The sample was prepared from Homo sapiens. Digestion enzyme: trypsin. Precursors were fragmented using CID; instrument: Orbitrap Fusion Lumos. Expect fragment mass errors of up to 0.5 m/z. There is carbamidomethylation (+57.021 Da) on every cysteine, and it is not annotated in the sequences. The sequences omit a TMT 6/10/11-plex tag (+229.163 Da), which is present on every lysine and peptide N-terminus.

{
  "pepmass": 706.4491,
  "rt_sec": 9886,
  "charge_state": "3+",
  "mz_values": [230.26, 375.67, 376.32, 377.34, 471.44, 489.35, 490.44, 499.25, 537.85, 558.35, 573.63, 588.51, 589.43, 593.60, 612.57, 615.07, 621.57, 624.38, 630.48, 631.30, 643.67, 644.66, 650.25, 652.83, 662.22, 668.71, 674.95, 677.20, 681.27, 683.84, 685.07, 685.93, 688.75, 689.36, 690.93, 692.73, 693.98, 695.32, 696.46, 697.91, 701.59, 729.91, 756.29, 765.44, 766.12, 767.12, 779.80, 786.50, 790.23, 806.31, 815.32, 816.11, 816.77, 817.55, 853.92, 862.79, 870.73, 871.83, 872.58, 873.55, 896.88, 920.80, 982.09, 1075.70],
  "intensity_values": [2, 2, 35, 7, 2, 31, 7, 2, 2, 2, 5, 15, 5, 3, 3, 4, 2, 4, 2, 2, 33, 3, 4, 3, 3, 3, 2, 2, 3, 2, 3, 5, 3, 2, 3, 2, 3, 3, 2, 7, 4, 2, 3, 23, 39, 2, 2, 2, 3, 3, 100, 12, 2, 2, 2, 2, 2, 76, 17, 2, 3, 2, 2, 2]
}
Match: VLSLFDGIATGLLVLK
Confidence: 90%
Calculated mass: 2116.3277 Da
Matched intensity: 65%
Backbone bonds with an ion: 6 of 15
From protein: DNA (cytosine-5)-methyltransferase 3A (DNMT3A, Q9Y6K1)
Residues: 636-651
Taxon: Homo sapiens
Order not fixed by the main ion series: V1-I8, T10-L12
Identified fragments:
376.32  y1
377.34  y1 M+1
489.35  y2
490.44  y2 M+1
537.85  b8++
573.63  b9++
588.51  y3
589.43  y3 M+1
615.07  b10-H2O++
643.67  b11-H2O++
701.59  y4
765.44  b13++
815.32  b14++
871.83  b15++ or y6